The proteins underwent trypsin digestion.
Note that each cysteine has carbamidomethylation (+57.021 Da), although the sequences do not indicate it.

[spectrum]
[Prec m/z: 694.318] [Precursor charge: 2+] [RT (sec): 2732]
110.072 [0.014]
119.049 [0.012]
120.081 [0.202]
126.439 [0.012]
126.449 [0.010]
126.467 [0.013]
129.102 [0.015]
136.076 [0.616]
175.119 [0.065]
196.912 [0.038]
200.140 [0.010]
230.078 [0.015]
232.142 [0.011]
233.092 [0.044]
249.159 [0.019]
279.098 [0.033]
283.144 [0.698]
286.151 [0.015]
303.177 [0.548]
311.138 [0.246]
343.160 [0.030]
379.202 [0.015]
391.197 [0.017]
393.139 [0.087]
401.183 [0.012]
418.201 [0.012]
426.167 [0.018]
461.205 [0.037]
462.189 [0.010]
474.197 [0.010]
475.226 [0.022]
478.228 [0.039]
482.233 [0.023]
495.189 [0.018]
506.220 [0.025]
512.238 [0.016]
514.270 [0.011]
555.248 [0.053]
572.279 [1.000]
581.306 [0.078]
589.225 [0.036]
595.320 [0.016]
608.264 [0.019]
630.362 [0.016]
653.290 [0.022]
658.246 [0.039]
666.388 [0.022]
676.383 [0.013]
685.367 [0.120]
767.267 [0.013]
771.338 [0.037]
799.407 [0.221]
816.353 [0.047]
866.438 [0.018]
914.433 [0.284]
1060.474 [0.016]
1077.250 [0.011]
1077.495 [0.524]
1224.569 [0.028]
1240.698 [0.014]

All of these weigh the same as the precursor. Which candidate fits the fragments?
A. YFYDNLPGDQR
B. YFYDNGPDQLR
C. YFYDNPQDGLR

Best fit: A

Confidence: confident, 99%
Assigned peaks:
- y1, 175.12
- y2, 303.18
- y3, 418.20
- y4, 475.23
- y5, 572.28
- y6, 685.37
- y7, 799.41
- y8, 914.43
- y9, 1077.50
- y10, 1224.57
- b2, 311.14
- b3, 474.20
- b4, 589.23
- b6, 816.35
- y2-NH3, 286.15
- y3-NH3, 401.18
- y5-NH3, 555.25
- y7-H2O++, 391.20
- y9-NH3, 1060.47
- a2, 283.14
- DN internal, 230.08
- YD internal, 279.10
- DNL internal, 343.16
- YDN internal, 393.14
- FYD internal, 426.17
- imm(F), 120.08
- imm(Y), 136.08